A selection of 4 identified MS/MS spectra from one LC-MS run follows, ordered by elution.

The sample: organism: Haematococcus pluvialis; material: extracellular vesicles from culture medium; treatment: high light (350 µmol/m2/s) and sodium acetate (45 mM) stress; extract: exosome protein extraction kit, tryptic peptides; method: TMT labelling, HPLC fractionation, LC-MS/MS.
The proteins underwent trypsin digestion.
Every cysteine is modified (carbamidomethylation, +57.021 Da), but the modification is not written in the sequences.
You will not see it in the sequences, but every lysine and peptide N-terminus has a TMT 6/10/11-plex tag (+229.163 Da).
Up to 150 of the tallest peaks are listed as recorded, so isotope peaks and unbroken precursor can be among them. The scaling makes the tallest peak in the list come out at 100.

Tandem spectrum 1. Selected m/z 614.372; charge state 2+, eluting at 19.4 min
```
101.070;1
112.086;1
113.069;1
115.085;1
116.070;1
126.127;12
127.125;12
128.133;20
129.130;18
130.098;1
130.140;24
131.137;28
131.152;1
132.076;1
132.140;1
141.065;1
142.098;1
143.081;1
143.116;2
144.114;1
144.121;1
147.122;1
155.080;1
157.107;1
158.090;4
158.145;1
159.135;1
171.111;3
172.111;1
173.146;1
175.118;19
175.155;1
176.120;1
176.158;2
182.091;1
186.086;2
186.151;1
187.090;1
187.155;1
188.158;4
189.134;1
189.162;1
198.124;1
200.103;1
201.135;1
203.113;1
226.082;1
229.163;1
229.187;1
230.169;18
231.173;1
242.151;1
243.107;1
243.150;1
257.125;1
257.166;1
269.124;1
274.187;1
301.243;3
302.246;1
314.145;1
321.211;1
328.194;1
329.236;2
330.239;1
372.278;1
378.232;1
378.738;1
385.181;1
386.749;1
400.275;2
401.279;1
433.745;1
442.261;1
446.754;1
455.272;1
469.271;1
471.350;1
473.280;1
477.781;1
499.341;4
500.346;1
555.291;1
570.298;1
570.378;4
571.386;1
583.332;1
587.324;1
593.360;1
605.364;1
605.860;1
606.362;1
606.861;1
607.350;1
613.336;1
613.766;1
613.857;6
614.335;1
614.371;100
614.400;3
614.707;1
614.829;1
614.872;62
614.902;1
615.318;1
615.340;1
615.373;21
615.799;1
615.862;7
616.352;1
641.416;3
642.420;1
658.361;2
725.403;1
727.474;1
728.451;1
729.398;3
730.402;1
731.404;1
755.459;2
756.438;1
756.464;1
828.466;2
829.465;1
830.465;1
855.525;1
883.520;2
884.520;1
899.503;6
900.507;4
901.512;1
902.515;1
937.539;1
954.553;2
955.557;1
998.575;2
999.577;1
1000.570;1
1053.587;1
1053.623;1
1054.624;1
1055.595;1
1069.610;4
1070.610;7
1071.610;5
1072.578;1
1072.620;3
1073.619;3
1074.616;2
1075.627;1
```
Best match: VAVAANQAVR
Estimated confidence: 99%
PTMs: only the fixed ones | Residues the ladder does not order: none
Ions assigned: 101.07 immonium Q | 112.09 immonium R-NH3 | 115.09 int(AA-CO) | 126.13 reporter ion | 127.13 reporter ion | 128.13 reporter ion | 129.13 reporter ion | 130.14 reporter ion | 131.14 reporter ion | 131.15 reporter ion | 132.14 reporter ion isotope | 143.08 int(AA) | 143.12 int(AV-CO) | 144.12 int(AV-CO) isotope | 157.11 y1-H2O+ | 158.09 y1-NH3+ | 171.11 int(AV) | 175.12 y1+ | 176.12 y1+ isotope | 186.09 int(AN) | 187.09 int(AN) isotope | 200.10 int(QA) | 230.17 tag ion | 231.17 tag ion isotope | 242.15 int(AVA) | 243.11 int(NQ) | 257.13 int(AAN) | 274.19 y2+ | 301.24 a1+ | 302.25 a1+ isotope | 314.15 int(ANQ) | 328.19 y3-NH3+ | 329.24 b1+ | 330.24 b1+ isotope | 372.28 a2+ | 385.18 int(AANQ) | 400.28 b2+ | 401.28 b2+ isotope | 455.27 y4-H2O+ | 471.35 a3+ | 473.28 y4+ | 499.34 b3+ | 500.35 b3+ isotope | 570.30 y5-NH3+ | 570.38 b4+ | 571.39 b4+ isotope | 587.32 y5+ | 605.36 prec-H2O++ | 605.86 prec-NH3++ | 606.36 prec-NH3++ isotope | 606.86 prec-NH3++ 2nd isotope | 614.37 prec++ | 641.42 b5+ | 642.42 b5+ isotope | 658.36 y6+ | 729.40 y7+ | 730.40 y7+ isotope | 731.40 y7+ 2nd isotope | 755.46 b6+ | 756.46 b6+ isotope | 828.47 y8+ | 829.47 y8+ isotope | 830.47 y8+ 2nd isotope | 855.53 a7+ | 883.52 b7+ | 884.52 b7+ isotope | 899.50 y9+ | 900.51 y9+ isotope | 901.51 y9+ 2nd isotope | 902.52 y9+ 3rd isotope | 954.55 b8+ | 955.56 b8+ isotope | 1053.62 b9+ | 1054.62 b9+ isotope

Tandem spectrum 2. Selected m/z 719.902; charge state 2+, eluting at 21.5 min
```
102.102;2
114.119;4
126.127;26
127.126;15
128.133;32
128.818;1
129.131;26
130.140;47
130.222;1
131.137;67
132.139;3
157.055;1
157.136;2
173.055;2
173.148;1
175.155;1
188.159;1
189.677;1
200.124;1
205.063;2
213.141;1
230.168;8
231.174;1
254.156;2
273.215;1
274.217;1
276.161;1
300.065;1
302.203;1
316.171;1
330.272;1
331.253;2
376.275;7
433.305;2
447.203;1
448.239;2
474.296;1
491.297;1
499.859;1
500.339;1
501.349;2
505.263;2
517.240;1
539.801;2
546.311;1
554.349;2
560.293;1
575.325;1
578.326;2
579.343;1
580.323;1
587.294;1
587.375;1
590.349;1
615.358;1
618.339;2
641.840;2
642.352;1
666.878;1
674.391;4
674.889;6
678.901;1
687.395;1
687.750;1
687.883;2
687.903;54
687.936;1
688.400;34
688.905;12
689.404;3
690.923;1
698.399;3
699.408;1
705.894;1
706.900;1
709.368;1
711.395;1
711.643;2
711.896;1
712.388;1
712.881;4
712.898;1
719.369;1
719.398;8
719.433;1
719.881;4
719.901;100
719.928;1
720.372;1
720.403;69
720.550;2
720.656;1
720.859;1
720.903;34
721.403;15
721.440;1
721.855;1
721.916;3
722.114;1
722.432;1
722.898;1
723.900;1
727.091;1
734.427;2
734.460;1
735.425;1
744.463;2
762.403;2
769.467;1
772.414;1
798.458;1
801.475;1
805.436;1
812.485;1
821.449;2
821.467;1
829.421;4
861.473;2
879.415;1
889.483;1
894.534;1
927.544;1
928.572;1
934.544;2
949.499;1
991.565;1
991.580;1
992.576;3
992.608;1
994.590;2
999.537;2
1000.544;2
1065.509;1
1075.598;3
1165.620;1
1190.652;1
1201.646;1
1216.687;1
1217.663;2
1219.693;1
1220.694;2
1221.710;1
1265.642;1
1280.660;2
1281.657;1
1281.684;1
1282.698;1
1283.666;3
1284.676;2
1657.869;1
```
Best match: AM(+15.99)GISGVSDK
Estimated confidence: 90%
PTMs: oxidation on M2 | Protein match: Qa-SNARE protein, Tlg2/syntaxin16-family (HaLaN_03486, A0A699YZF9) | Residues: 28-37 | Residues the ladder does not order: A1-M2
Ions assigned: 126.13 reporter ion | 127.13 reporter ion | 128.13 reporter ion | 129.13 reporter ion | 130.14 reporter ion | 131.14 reporter ion | 230.17 tag ion | 231.17 tag ion isotope | 273.22 a1+ | 376.28 y1+ | 448.24 b2+ | 491.30 y2+ | 505.26 b3+ | 554.35 b4-CH4SO+ | 578.33 y3+ | 590.35 a4+ | 618.34 b4+ | 687.90 prec-CH4SO++ | 688.40 prec-CH4SO++ isotope | 688.91 prec-CH4SO++ 2nd isotope | 689.40 prec-CH4SO++ 3rd isotope | 698.40 b6-CH4SO+ | 699.41 b6-CH4SO+ isotope | 711.40 prec-NH3++ | 711.90 prec-NH3++ isotope | 719.90 prec++ | 720.40 prec++ isotope | 734.43 y5+ | 735.43 y5+ isotope | 762.40 b6+ | 821.45 y6+ | 861.47 b7+ | 934.54 y7+ | 991.57 y8+

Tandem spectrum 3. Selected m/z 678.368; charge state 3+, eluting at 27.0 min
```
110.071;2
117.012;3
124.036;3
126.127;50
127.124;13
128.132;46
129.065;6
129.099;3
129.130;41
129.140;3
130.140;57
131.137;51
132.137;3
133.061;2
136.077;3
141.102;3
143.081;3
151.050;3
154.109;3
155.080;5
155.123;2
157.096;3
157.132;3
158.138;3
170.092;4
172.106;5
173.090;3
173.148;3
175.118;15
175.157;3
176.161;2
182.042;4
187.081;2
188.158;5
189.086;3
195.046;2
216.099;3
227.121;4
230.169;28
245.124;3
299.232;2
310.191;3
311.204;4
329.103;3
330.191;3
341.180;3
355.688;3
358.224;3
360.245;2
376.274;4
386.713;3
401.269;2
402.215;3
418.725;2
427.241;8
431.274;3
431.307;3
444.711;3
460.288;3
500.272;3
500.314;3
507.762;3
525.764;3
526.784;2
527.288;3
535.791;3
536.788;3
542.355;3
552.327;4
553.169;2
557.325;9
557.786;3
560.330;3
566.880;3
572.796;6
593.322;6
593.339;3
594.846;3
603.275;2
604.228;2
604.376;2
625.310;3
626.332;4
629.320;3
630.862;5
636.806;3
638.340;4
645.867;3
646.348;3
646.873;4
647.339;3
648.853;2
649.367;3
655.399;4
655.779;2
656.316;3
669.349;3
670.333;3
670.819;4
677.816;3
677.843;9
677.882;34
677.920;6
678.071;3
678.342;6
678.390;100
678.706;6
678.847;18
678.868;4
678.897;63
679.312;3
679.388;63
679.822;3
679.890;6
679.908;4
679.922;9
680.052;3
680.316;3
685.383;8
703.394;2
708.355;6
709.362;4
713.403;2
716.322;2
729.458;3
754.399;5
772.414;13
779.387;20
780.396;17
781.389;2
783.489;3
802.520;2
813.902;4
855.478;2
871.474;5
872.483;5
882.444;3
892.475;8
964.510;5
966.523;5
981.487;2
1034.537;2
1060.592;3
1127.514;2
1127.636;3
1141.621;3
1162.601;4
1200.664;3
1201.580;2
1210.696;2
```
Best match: QAQQSVQAAIADGCK
Estimated confidence: 99%
PTMs: only the fixed ones | Protein match: DUF1995 domain-containing protein (HaLaN_16796, A0A699ZAZ3) | Residues: 12-26 | Residues the ladder does not order: A2-Q3, G13-C14
Ions assigned: 126.13 reporter ion | 127.12 reporter ion | 128.13 reporter ion | 129.13 reporter ion | 129.14 reporter ion | 130.14 reporter ion | 131.14 reporter ion | 230.17 tag ion | 358.22 b1+ | 376.27 y1+ | 401.27 a2+ | 557.33 b3+ | 572.80 y9-H2O++ | 593.32 y3+ | 685.38 b4+ | 708.36 y4+ | 709.36 y4+ isotope | 754.40 b5-H2O+ | 772.41 b5+ | 779.39 y5+ | 780.40 y5+ isotope | 871.47 b6+ | 872.48 b6+ isotope | 892.48 y6+ | 1034.54 y8+ | 1141.62 b9+ | 1162.60 y9+

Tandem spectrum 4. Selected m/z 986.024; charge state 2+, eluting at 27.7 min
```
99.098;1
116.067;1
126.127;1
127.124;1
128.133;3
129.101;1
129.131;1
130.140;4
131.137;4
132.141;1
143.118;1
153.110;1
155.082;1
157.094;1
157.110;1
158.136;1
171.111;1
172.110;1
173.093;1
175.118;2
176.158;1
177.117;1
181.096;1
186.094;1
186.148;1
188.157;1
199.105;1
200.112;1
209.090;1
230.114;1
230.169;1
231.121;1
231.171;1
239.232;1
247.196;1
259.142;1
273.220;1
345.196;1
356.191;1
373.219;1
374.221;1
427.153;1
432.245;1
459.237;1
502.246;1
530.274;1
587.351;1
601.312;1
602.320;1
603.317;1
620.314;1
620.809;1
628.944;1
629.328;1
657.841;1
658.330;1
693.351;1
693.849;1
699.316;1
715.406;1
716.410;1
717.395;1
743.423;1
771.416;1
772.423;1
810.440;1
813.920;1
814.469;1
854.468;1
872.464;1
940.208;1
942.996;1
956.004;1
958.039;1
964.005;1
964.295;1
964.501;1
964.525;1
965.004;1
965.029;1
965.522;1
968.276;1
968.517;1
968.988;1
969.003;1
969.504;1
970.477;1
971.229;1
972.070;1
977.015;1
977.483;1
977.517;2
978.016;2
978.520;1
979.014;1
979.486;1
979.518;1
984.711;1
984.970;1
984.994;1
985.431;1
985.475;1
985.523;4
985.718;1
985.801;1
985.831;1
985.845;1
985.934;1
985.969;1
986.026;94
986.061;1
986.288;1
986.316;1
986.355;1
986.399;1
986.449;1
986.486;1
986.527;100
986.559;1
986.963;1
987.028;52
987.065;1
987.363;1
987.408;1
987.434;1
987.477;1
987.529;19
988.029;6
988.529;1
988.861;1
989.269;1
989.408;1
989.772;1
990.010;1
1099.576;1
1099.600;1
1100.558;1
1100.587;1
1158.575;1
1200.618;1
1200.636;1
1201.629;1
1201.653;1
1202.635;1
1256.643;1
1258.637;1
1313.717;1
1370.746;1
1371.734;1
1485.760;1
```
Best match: DNAAGLTNNGVGATIPTR
Estimated confidence: 99%
PTMs: only the fixed ones | Protein match: Uncharacterized protein (HaLaN_07978, A0A699Z085) | Residues: 260-277 | Residues the ladder does not order: G12-A13, P16-T17
Ions assigned: 126.13 reporter ion | 127.12 reporter ion | 128.13 reporter ion | 129.13 reporter ion | 130.14 reporter ion | 131.14 reporter ion | 132.14 reporter ion isotope | 143.12 int(GL-CO) | 155.08 int(AT-H2O) | 171.11 int(GL) | 173.09 int(AT) | 175.12 y1+ | 181.10 int(PT-H2O) | 199.11 int(PT) | 230.11 int(GAT) | 230.17 tag ion | 231.17 tag ion isotope | 259.14 y2-NH3+ | 345.20 b1+ | 356.19 y3-NH3+ | 373.22 y3+ | 374.22 y3+ isotope | 459.24 b2+ | 530.27 b3+ | 587.35 y5+ | 601.31 b4+ | 602.32 b4+ isotope | 603.32 b4+ 2nd isotope | 658.33 b5+ | 715.41 y7+ | 716.41 y7+ isotope | 743.42 a6+ | 771.42 b6+ | 772.42 b6+ isotope | 813.92 y17++ | 814.47 y8+ | 854.47 b7-H2O+ | 872.46 b7+ | 968.52 b8-H2O+ | 977.02 prec-H2O++ | 977.52 prec-NH3++ | 978.02 prec-NH3++ isotope | 978.52 prec-NH3++ 2nd isotope | 979.01 prec-NH3++ 3rd isotope | 986.03 prec++ | 1099.58 y11+ | 1100.56 b9+ | 1100.59 y11+ isotope | 1200.64 y12+ | 1201.63 y12+ isotope | 1202.64 y12+ 2nd isotope | 1256.64 b11+ | 1313.72 y13+ | 1370.75 y14+ | 1485.76 b14+